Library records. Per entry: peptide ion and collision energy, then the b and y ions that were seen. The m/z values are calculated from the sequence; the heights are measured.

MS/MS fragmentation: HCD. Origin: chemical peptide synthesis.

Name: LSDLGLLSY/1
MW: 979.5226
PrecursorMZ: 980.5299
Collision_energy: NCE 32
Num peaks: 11
182.081 3 y1
201.123 17 b2
269.113 21 y2
316.150 40 b3
382.197 6 y3
429.234 19 b4
486.256 100 b5
599.340 72 b6
665.387 2 y6
712.424 11 b7
799.456 5 b8

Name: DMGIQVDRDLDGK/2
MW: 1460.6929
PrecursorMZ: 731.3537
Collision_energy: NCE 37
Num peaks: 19
147.113 37 y1
204.134 61 y2
247.075 53 b2
304.096 100 b3
319.161 14 y3
417.180 10 b4
432.245 9 y4
523.267 7 y9(2+)
547.272 6 y5
608.320 6 y11(2+)
673.840 6 y12(2+)
703.373 23 y6
818.400 25 y7
917.469 39 y8
1045.527 50 y9
1143.546 12 b10
1158.611 9 y10
1215.633 23 y11
1258.573 19 b11

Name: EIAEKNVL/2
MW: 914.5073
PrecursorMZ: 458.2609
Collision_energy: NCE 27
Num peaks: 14
132.102 60 y1
231.170 7 y2
243.134 20 b2
337.198 13 y6(2+)
345.213 2 y3
393.740 3 y7(2+)
443.214 11 b4
473.308 27 y4
571.309 3 b5
602.351 25 y5
673.388 100 y6
685.352 9 b6
784.420 13 b7
786.472 2 y7

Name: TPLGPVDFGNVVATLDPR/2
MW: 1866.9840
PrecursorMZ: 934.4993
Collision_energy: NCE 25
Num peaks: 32
175.119 2 y1
199.108 11 b2
272.172 100 y2
312.192 15 b3
369.213 24 b4
387.199 18 y3
466.266 1 b5
500.283 7 y4
565.334 14 b6
601.330 15 y5
672.367 21 y6
680.361 20 b7
750.396 26 y14(2+)
771.436 17 y7
778.907 38 y15(2+)
827.430 10 b8
835.449 30 y16(2+)
870.504 5 y8
883.975 33 y17(2+)
984.547 5 y9
998.494 3 b10
1041.569 21 y10
1097.563 8 b11
1188.637 19 y11
1196.631 9 b12
1303.664 15 y12
1368.716 2 b14
1402.733 3 y13
1481.800 3 b15
1499.785 18 y14
1556.807 13 y15
1596.827 22 b16

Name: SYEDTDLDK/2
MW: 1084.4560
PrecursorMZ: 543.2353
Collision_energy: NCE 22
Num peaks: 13
147.113 1 y1
251.103 41 b2
262.140 3 y2
375.224 2 y3
380.145 7 b3
418.188 1 y7(2+)
490.251 2 y4
495.172 2 b4
499.719 10 y8(2+)
591.298 6 y5
706.325 27 y6
835.368 100 y7
998.431 2 y8

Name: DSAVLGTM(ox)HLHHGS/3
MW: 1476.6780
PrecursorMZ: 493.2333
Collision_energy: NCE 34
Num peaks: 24
106.050 38 y1
163.071 5 y2
203.066 54 b2
274.103 38 b3
300.130 60 y3
344.170 5 y6(2+)
373.172 18 b4
417.687 10 y7(2+)
437.189 27 y4
468.211 13 y8(2+)
496.722 86 y9(2+)
521.255 57 b10(2+)
550.273 17 y5
553.264 100 y10(2+)
602.798 31 y11(2+)
638.317 19 y12(2+)
644.325 4 b7
681.833 2 y13(2+)
687.332 19 y6
834.368 5 y7
935.415 5 y8
992.437 15 y9
1041.503 4 b10
1105.521 4 y10